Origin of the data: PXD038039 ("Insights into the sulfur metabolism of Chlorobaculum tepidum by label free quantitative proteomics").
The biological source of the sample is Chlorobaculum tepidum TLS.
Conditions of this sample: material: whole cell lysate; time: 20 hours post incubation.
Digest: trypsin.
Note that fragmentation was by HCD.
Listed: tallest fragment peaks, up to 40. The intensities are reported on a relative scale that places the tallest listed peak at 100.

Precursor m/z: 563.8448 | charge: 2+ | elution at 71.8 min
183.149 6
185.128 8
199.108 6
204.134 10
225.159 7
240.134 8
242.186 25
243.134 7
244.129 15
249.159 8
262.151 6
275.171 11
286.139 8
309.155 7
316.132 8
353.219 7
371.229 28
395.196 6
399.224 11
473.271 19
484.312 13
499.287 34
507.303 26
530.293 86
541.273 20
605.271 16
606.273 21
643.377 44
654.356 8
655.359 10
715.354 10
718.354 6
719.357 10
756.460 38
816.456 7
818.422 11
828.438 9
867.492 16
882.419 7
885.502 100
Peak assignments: y2 +GK 204.134, y3 +A 275.171, y5 +PT 473.271, y6 +G 530.293, y7 +I 643.377, y8 +L 756.460, y9 +E 885.502, y10^2+ +K 507.303, b2 +LK 242.186, b3 +E 371.229, b4 +L 484.312, y9-H2O 867.492, b2-NH3 225.159, b3-H2O 353.219, int(PT) 199.108, int(EL) 243.134
Sequences that fit:
  LKELIGPTAGK (99%)
Mods: none; Theoretical neutral mass: 1125.6758 Da; Explained intensity: 63%; Bond coverage: 8 of 10; Protein: Argininosuccinate lyase (argH, Q8KDJ5); Taxon: Chlorobaculum tepidum; Precursor neutral mass: 1125.675 Da; Order taken from the database: P7-T8, G10-K11